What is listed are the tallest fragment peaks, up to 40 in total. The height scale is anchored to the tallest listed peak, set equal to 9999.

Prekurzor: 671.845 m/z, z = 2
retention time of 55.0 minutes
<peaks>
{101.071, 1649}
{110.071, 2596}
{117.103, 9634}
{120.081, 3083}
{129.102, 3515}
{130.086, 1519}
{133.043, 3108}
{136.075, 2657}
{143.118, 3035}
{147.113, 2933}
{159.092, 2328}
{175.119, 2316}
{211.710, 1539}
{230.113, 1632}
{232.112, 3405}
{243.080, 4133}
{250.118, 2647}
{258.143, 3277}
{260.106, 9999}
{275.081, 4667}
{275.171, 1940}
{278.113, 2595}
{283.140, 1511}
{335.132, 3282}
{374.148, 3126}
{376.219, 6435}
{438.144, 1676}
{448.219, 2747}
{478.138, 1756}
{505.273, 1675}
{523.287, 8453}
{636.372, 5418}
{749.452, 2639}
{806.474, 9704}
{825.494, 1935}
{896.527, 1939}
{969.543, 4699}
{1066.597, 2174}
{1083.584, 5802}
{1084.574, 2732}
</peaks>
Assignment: VC[+57.0215]NYGLIFTQK (confidence 99%)
Elemental formula: C61H95N15O17S; Backbone bonds with an ion: 9 of 10; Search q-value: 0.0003; Protein match: Non-selective voltage-gated ion channel VDAC3 (Vdac3, Q9R1Z0); Protein positions: 64-74; Order not fixed by the main ion series: V1-C2
Assigned peaks: imm Q 101.07, imm F 120.08, y1-H2O 129.10, y1-NH3 130.09, imm C(cam) 133.04, imm Y 136.08, y1 147.11, internal-TQ 230.11, a2 232.11, internal-NY-CO 250.12, y2-NH3 258.14, b2 260.11, internal-C[+57.0215]N 275.08, y2 275.17, internal-NY 278.11, internal-NYG 335.13, b3 374.15, y3 376.22, internal-C[+57.0215]NY 438.14, internal-NYGL 448.22, y4-H2O 505.27, y4 523.29, y5 636.37, y6 749.45, y7 806.47, y8 969.54, y9 1083.58

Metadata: Species in the dataset: Mus musculus and Rattus norvegicus. Cleavage enzyme: trypsin.